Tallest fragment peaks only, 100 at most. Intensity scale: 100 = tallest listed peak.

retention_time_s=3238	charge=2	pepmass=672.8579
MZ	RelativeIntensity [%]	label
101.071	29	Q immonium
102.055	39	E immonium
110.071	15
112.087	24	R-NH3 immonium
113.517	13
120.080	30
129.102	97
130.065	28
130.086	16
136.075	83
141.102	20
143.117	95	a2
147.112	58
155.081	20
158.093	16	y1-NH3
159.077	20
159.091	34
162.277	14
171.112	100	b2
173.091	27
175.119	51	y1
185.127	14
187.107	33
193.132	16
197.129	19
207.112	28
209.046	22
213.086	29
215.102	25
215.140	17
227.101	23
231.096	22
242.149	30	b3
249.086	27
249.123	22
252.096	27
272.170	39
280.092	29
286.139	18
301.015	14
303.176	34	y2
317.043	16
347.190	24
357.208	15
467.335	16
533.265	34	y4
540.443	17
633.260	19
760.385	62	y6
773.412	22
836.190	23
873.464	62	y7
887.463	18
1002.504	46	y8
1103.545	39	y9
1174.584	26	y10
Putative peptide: GLATELNLTEQR
Probability: 99%
Calculated mass: 1343.7045 Da | Explained intensity: 39% | Bond coverage: 8 of 11 | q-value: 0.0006 | Source protein: Putative Histidine kinase family (NITMOv2_2701, A0A0K2GER9) | Measured neutral mass: 1343.701 Da

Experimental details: The biological material was derived from Nitrospira moscoviensis. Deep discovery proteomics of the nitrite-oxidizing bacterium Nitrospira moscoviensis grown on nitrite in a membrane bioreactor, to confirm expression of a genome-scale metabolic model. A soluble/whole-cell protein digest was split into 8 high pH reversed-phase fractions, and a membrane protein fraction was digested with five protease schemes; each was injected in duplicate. Recorded for this sample: run type: fraction series; strain: M-1; genome: NZ_CP011801.1; material: cells; medium: NOB mineral salts medium with nitrite; setting: membrane bioreactor, steady state; extract: soluble protein fraction, high pH reversed-phase fractionated; fraction: high pH fraction 3. The protease used was trypsin. Spectrometer: Q Exactive.